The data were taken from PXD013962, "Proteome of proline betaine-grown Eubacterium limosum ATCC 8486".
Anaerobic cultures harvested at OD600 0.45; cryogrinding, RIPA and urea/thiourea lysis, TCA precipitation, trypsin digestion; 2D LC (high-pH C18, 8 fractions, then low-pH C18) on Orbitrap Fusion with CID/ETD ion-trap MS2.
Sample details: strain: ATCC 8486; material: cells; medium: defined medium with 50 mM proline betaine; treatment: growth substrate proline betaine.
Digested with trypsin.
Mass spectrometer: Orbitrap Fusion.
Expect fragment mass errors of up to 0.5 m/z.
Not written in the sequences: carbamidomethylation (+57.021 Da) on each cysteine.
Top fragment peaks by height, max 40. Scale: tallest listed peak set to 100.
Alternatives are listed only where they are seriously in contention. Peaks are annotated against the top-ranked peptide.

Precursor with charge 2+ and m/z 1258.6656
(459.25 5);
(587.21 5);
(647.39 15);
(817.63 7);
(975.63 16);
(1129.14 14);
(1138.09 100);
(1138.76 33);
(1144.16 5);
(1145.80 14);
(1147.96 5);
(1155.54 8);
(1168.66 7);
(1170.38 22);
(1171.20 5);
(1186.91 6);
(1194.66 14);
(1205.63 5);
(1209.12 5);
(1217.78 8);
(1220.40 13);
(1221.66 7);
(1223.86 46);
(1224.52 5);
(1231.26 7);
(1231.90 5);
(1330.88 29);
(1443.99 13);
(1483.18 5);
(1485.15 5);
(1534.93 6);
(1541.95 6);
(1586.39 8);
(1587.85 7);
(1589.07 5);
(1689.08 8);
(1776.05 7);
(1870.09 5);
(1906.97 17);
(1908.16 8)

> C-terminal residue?
Lysine, K.

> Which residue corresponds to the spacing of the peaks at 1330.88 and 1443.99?
Gap of 113.11 observed, consistent with residue mass 113.08 for leucine or isoleucine (L/I).

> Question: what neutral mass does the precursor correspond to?
2515.317 Da, found by subtracting 1.00728 from the m/z and multiplying the difference by 2.

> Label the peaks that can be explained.
y7	647.39
y9	817.63
y11	975.63
y13	1145.80
y15	1330.88
y16	1443.99
y18	1587.85
y19	1689.08
y20	1776.05
y21	1906.97
y25 2+	1138.09
y26 2+	1194.66
b12	1186.91
b16	1541.95
b20	1870.09
y25-H2O 2+	1129.14
b12-H2O	1168.66
y21 M+1	1908.16

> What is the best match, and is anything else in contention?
{"KIPGVDMSTGSLGQGISAAVGMALGAK": "near certain"}